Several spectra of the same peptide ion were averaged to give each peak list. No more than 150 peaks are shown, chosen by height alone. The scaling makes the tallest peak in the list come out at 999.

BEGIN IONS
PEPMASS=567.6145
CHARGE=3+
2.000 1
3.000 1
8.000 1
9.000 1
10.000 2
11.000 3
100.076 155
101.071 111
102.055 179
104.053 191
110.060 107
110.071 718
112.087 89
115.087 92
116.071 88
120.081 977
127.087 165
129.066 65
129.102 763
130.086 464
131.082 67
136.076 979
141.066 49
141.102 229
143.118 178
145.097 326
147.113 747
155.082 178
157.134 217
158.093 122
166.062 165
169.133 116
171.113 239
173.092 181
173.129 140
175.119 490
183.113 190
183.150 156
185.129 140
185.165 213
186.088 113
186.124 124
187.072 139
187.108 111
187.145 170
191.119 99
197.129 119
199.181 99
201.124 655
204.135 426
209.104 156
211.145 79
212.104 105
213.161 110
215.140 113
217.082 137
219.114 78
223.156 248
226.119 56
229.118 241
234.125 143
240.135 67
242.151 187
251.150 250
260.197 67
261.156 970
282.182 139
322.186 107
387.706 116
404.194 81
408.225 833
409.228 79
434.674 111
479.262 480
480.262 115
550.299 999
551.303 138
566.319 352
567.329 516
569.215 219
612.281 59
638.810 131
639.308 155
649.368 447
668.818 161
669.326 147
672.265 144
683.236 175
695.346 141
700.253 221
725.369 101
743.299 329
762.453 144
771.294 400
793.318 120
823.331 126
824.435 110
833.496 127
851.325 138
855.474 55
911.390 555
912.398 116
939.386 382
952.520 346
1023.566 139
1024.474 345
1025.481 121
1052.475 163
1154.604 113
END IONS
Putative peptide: ATGTSEMAPALVAAFGGK plus a sodium ion in place of a proton (+21.982 Da), site not determined
Certainty: very high
Other candidates: n/a
Taxon: Escherichia coli
Labelled peaks: y1 +K = 147.113, y2 +G = 204.135, y3 +G = 261.156, y3++ = 131.082, y4 +F = 408.225, y5 +A = 479.262, y5++ = 240.135, y6 +A = 550.299, y7 +V = 649.368, y8 +L = 762.453, y9 +A = 833.496, b2 +AT = 173.092, b6 = 569.215, b7 +M = 700.253, b8 +A = 771.294, b10 +PA = 939.386, b11 +L = 1052.475, y1-H2O = 129.102, y1-NH3 = 130.086, y2-H2O = 186.124, y2-NH3 = 187.108, b2-H2O = 155.082, b3-H2O = 212.104, a2 = 145.097, a7 = 672.265, a8 = 743.299, a10 = 911.390, a11 = 1024.474, internal VA-CO = 143.118, internal AL-CO = 157.134, internal VA = 171.113, internal AL = 185.129, internal LV-CO = 185.165, internal AF-CO = 191.119, internal LV = 213.161, internal AF = 219.114, internal VAA = 242.151, internal PAL = 282.182, imm(M) = 104.053, imm(F) = 120.081, y4 isotope = 409.228, y5 isotope = 480.262, y6 isotope = 551.303, a10 isotope = 912.398, a11 isotope = 1025.481

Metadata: Sample organism: Escherichia coli. Spectra were acquired by HCD fragmentation.